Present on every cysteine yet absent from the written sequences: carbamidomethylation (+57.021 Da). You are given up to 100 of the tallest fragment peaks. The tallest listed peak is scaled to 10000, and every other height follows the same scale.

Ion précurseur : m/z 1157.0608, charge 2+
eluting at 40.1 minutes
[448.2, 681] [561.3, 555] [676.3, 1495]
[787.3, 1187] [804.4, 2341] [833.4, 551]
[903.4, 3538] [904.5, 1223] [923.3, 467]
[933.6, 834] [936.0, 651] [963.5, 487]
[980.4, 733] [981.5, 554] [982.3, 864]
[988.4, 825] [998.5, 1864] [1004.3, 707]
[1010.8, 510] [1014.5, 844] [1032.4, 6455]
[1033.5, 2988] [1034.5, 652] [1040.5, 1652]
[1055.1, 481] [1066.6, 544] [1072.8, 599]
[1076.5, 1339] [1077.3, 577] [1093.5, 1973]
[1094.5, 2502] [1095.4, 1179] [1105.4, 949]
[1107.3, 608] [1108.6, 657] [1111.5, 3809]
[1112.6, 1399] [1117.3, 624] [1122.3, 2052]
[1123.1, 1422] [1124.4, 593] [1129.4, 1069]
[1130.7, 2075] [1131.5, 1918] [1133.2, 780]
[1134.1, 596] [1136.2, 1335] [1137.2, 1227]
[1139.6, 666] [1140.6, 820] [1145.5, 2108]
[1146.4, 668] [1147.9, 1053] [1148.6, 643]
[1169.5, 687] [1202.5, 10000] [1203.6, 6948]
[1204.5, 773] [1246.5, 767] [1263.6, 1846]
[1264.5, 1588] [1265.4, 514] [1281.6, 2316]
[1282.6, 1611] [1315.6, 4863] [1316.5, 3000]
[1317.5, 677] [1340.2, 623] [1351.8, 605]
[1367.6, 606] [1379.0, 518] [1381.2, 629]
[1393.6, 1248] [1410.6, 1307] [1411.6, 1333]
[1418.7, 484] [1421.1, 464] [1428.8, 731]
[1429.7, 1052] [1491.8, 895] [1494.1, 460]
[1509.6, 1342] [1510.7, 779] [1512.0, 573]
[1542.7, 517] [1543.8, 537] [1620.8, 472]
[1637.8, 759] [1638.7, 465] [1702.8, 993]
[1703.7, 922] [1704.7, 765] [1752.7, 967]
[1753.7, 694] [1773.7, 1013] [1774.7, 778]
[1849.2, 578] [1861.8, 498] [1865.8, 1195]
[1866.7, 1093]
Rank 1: FSFASACNLLGLEVQDLDEGK (0.99)
Modified residues: only the fixed ones
Theoretical neutral mass: 2312.0995 Da
Matched intensity: 65%
Bonds covered: 13 of 20
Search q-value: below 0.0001
Fragment ions: 448.2 = y4, 561.3 = y5, 676.3 = y6, 787.3 = y7-NH3, 804.4 = y7, 903.4 = y8, 904.5 = y8 13C, 980.4 = b9-H2O, 998.5 = b9, 1014.5 = y9-H2O, 1032.4 = y9, 1033.5 = y9 13C, 1093.5 = b10-H2O, 1094.5 = b10-NH3, 1095.4 = b10-NH3 13C, 1111.5 = b10, 1112.6 = b10 13C, 1145.5 = y10, 1146.4 = y10 13C, 1147.9 = precursor-H2O(2+), 1202.5 = y11, 1203.6 = y11 13C, 1263.6 = b12-H2O, 1281.6 = b12, 1282.6 = b12 13C, 1315.6 = y12, 1316.5 = y12 13C, 1393.6 = b13-NH3, 1410.6 = b13, 1428.8 = y13, 1509.6 = b14, 1510.7 = b14 13C, 1542.7 = y14, 1543.8 = y14 13C, 1620.8 = b15-NH3, 1637.8 = b15, 1638.7 = b15 13C, 1702.8 = y15, 1703.7 = y15 13C, 1752.7 = b16, 1753.7 = b16 13C, 1773.7 = y16, 1774.7 = y16 13C, 1865.8 = b17, 1866.7 = b17 13C

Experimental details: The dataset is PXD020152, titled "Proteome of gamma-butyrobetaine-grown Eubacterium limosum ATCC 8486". Species: Eubacterium limosum. Recorded for this sample: strain: ATCC 8486; genome: CP019962.1; material: cells; treatment: gamma-butyrobetaine as growth substrate; dose: 50 mM; medium: defined anaerobic low salt medium. Proteins were cut into peptides with trypsin. MS used: Orbitrap Fusion. The fragment scans are low resolution (about ±0.5 m/z).